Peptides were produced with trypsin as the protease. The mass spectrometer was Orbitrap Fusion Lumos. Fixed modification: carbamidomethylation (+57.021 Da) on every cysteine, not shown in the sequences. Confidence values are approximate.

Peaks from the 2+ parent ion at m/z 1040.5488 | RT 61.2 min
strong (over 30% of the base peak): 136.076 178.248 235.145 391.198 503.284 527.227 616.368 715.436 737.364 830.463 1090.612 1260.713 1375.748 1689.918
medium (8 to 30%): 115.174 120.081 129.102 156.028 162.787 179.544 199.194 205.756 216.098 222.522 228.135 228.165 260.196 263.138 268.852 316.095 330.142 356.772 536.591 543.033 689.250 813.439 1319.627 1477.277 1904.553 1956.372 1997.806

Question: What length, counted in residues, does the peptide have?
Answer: 18 amino acid residues.

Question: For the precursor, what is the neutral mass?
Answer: 2079.083 Da, the result of (m/z minus 1.00728) times 2.

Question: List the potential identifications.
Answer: {"YVQSNLDGIFIDVINELK": "99%"}

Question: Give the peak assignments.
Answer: immonium F 120.081, y1-H2O 129.102, immonium Y 136.076, int. QS 216.098, int. VQ 228.135, a2 235.145, y2 260.196, b2 263.138, int. QSN 330.142, b3 391.198, y4 503.284, y5 616.368, y6 715.436, y7-NH3 813.439, y7 830.463, y9 1090.612, y11 1260.713, y12 1375.748, y15 1689.918

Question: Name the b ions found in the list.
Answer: b2 and b3.

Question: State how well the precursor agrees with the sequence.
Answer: Error in ppm: -2.8 (calculated m/z 1040.5517).